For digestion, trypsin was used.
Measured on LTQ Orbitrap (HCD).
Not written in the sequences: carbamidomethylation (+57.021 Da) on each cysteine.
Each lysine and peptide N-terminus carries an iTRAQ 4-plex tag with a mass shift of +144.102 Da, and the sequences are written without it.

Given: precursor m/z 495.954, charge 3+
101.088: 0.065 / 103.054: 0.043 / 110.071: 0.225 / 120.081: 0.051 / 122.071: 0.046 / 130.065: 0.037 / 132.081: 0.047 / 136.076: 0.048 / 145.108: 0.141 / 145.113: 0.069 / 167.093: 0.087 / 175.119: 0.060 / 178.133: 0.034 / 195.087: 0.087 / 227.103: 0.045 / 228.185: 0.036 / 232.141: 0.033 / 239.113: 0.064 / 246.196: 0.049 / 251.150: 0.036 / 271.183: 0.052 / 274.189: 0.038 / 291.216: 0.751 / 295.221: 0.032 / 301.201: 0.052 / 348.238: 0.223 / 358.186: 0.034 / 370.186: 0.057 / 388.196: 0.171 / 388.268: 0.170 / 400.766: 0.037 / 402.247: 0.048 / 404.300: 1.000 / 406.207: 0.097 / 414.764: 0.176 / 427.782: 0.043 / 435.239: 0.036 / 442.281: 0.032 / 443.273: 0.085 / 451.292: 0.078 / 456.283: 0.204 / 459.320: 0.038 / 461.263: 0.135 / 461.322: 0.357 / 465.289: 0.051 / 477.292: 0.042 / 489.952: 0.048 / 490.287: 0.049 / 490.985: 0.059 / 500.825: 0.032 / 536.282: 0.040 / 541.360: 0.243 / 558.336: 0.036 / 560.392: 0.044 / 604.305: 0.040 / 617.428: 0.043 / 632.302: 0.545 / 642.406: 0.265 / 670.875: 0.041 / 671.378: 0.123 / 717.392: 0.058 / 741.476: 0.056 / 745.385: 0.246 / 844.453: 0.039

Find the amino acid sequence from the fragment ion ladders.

The precursor at m/z 495.954 with charge 3+ has a neutral mass of 1484.840 Da.

Stepping through the y ions from the C-terminus, beginning from water plus a proton (19.018):
y1 291.216: +272.198 = K(+144.10)
y2 404.300: +113.084 = L/I
y3 541.360: +137.060 = H
y4 642.406: +101.046 = T
y5 741.476: +99.070 = V
Delta (MH+ - last y): 744.37 = an unassigned stretch

b-ion ladder, read starting at the N-terminus, from a single proton (1.007):
b1 232.141: +231.134 = S with the terminal +144.10
b3 406.207: +174.066 = perhaps S + S
b5 632.302: +226.095 = a gap, perhaps E + P
b6 745.385: +113.083 = L/I
b7 844.453: +99.068 = V

What the steps support is S[174.066][226.095]LVTHLK; they leave the rest open. Mass does not tell L from I, so L stands for either.

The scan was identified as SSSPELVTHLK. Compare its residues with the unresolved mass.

The gap of 174.066 is SS, calculated 174.064.
The gap of 226.095 is PE, calculated 226.095.
Calculated mass 1484.844 Da; observed 1484.840 Da.

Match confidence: 0.99
Labelled peaks: 291.216 is y1 +K, 404.300 is y2 +L, 541.360 is y3 +H, 271.183 is y3++, 642.406 is y4 +T, 741.476 is y5 +V, 427.782 is y6++ +L, 232.141 is b1 +S, 406.207 is b3 +SS, 632.302 is b5 +PE, 745.385 is b6 +L, 844.453 is b7 +V, 274.189 is y1-NH3, 388.196 is b3-H2O, 604.305 is a5, 717.392 is a6, 489.952 is p-H2O+++, 227.103 is PE internal, 239.113 is TH internal, 251.150 is HL internal, 110.071 is imm H, 490.287 is p-H2O+++ iso1